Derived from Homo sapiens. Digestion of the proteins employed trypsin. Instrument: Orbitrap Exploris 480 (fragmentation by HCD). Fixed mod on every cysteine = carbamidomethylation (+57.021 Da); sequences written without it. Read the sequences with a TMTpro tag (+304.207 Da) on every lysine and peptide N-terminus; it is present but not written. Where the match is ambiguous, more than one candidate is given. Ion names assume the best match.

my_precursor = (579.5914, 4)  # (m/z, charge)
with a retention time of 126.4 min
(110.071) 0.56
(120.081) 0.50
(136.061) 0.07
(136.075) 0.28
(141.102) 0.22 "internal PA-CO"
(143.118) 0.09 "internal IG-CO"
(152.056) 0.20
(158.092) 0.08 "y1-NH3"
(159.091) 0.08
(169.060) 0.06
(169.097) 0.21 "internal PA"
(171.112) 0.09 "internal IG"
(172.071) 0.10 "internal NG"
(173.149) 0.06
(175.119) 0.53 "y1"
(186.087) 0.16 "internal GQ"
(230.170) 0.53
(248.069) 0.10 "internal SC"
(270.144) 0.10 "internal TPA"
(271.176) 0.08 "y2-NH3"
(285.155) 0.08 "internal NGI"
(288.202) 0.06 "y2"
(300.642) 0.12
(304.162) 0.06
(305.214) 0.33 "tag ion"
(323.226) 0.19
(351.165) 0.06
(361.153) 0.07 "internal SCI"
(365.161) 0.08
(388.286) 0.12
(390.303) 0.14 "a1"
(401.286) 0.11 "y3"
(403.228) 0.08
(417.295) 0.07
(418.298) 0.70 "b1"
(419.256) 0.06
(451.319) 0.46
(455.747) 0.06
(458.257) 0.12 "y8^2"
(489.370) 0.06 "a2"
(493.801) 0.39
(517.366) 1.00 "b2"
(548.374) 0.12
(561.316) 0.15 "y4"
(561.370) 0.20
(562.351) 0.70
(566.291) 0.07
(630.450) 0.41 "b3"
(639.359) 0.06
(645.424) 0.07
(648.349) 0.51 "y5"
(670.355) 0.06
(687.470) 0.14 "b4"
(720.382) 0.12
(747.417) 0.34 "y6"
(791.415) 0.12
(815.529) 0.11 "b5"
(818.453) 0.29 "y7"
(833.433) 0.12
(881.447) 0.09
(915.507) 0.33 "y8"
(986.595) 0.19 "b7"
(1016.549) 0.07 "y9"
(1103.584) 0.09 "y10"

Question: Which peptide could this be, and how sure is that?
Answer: LVIGQNGILSTPAVSCIIR
Posterior probability: 99%

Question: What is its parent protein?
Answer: Phosphoglucomutase-1 (PGM1, P36871), residues 86 to 104.